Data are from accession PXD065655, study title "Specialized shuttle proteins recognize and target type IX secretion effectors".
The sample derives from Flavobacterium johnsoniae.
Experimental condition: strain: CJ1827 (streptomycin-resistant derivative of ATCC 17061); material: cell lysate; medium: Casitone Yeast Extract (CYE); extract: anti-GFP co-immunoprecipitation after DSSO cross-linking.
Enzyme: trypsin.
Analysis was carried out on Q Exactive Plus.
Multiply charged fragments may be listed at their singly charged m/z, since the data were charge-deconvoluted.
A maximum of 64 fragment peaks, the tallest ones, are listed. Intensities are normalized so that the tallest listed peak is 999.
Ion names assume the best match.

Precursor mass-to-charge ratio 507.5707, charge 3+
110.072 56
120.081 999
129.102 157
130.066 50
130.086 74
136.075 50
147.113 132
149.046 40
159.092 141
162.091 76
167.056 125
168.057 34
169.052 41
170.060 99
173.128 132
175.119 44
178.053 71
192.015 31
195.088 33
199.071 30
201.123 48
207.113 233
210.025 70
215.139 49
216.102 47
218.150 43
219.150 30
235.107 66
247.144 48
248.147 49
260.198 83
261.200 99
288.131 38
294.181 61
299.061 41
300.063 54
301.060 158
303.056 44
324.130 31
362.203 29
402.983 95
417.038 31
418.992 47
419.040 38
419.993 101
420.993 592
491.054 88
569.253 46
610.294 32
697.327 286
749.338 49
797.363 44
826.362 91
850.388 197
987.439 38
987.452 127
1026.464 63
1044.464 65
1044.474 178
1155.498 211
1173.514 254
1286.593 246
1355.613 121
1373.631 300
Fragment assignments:
110.072,imm H
120.081,imm F
129.102,y1-H2O
130.086,y1-NH3
147.113,y1
195.088,int. GH
201.123,y2-NH3
207.113,a2
218.150,y2
235.107,b2
324.130,int. EGH
362.203,y4
749.338,y7
850.388,y8
987.452,y9
1026.464,y10-H2O
1044.474,y10
1155.498,y11-H2O
1173.514,y11
1286.593,y12
1355.613,y13-H2O
1373.631,y13
Matches:
1. FSIEGHTD[Carbamidomethyl]NTGSAK (70%)